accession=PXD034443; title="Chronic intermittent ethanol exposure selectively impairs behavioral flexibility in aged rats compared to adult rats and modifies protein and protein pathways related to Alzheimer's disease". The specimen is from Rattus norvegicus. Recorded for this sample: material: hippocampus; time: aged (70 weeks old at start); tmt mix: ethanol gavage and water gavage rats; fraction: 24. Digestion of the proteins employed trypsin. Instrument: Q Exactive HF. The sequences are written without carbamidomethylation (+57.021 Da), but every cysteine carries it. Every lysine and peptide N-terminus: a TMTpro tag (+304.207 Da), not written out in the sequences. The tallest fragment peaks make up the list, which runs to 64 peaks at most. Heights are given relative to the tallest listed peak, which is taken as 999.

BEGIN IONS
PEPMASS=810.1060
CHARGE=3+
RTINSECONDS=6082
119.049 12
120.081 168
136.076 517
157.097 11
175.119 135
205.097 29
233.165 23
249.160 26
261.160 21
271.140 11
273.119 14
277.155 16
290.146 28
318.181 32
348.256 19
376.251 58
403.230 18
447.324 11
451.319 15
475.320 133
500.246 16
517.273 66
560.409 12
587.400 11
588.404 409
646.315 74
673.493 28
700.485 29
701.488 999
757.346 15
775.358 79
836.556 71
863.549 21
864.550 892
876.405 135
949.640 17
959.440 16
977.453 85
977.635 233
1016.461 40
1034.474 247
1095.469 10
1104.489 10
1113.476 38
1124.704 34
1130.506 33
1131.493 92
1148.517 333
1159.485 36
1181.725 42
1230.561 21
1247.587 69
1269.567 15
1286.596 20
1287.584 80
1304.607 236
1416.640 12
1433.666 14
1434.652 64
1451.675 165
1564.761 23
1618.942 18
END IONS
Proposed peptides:
1. AVLLYIFGVNGTTEENLDR (99%)
Molecular formula: C103[13C]7H175N25[15N]2O34; Monoisotopic mass: 2427.2970 Da; Mass error: -0.4 ppm; Cleavages seen: 18 of 18; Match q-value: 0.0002; Protein's organism: Rattus norvegicus; Order taken from the database: none
Assigned peaks: y1 (175.12) | y2 (290.15) | y3 (403.23) | y4 (517.27) | y5 (646.32) | y6 (775.36) | y7 (876.41) | y8 (977.45) | y9 (1034.47) | y10 (1148.52) | y11 (1247.59) | y12 (1304.61) | y13 (1451.68) | y14 (1564.76) | b1 (376.25) | b2 (475.32) | b3 (588.40) | b4 (701.49) | b5 (864.55) | b6 (977.64) | b7 (1124.70) | b8 (1181.73) | y2-NH3 (273.12) | y4-NH3 (500.25) | y6-H2O (757.35) | y8-H2O (959.44) | y9-H2O (1016.46) | y10-H2O (1130.51) | y10-NH3 (1131.49) | y11-NH3 (1230.56) | y12-H2O (1286.60) | y12-NH3 (1287.58) | y13-H2O (1433.67) | y13-NH3 (1434.65) | a1 (348.26) | a2 (447.32) | a3 (560.41) | a4 (673.49) | a5 (836.56) | a6 (949.64) | int. GV (157.10) | int. FG (205.10) | int. IF-CO (233.17) | int. LY-CO (249.16) | int. IF (261.16) | int. GVN (271.14) | int. LY (277.16) | int. IFG (318.18) | immonium F (120.08) | immonium Y (136.08)